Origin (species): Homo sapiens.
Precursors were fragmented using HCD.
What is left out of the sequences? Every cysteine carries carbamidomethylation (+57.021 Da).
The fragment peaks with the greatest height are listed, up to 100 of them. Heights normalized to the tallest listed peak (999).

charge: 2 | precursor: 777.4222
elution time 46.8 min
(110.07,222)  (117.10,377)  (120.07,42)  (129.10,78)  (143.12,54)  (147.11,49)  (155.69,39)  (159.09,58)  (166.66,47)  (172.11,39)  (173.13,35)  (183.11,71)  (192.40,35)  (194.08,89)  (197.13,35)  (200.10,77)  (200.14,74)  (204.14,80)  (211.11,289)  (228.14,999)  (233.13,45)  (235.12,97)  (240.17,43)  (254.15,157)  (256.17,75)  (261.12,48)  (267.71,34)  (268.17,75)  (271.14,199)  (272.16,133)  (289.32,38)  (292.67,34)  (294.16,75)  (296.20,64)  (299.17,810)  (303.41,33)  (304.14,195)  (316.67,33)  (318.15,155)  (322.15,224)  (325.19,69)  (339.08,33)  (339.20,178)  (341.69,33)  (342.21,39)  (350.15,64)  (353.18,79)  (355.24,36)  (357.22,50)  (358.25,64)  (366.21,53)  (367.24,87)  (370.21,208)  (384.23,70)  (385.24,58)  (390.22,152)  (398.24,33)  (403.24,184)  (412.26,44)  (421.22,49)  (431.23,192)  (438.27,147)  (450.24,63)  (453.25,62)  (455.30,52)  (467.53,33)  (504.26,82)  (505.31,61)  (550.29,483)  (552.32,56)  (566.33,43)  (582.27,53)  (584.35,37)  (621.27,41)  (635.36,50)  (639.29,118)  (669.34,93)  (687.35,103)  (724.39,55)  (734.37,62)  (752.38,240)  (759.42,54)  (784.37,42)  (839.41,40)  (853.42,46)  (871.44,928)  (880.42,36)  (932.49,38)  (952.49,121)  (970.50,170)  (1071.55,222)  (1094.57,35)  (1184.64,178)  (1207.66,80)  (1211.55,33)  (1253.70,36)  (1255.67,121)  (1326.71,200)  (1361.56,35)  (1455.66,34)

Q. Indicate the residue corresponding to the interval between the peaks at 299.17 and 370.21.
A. The peaks are 71.04 apart, matching alanine (A) with residue mass 71.04.

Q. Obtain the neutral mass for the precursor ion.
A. A neutral mass of 1552.830 Da follows from (m/z − 1.00728) × 2.

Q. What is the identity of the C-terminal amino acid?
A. T, that is, threonine.

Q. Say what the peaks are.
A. y1 = 120.07; y5 = 550.29; y6 = 687.35; y8 = 871.44; y9 = 970.50; y10 = 1071.55; y11 = 1184.64; y12 = 1255.67; y13 = 1326.71; b2 = 228.14; b3 = 299.17; b4 = 370.21; b6 = 584.35; y3-H2O = 272.16; y6-H2O = 669.34; y8-H2O = 853.42; y9-H2O = 952.49; b2-NH3 = 211.11; b4-NH3 = 353.18; b6-H2O = 566.33; a2 = 200.14; a4 = 342.21; int(QA-CO) = 172.11; int(VP) = 197.13; int(QA) = 200.10; int(PY-CO) = 233.13; int(HP) = 235.12; int(AAL) = 256.17; int(PY) = 261.12; int(QAA) = 271.14; int(PSH-H2O) = 304.14; int(PYG) = 318.15; int(PSH) = 322.15; int(AALT) = 357.22; int(QAAL) = 384.23; int(ALTV) = 385.24; int(VPSH) = 421.22; int(PYGI) = 431.23; int(PSHPY) = 582.27; int(PSHPYG) = 639.29; H immonium = 110.07

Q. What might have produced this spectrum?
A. VQAALTVPSHPYGIT
Match confidence: 0.99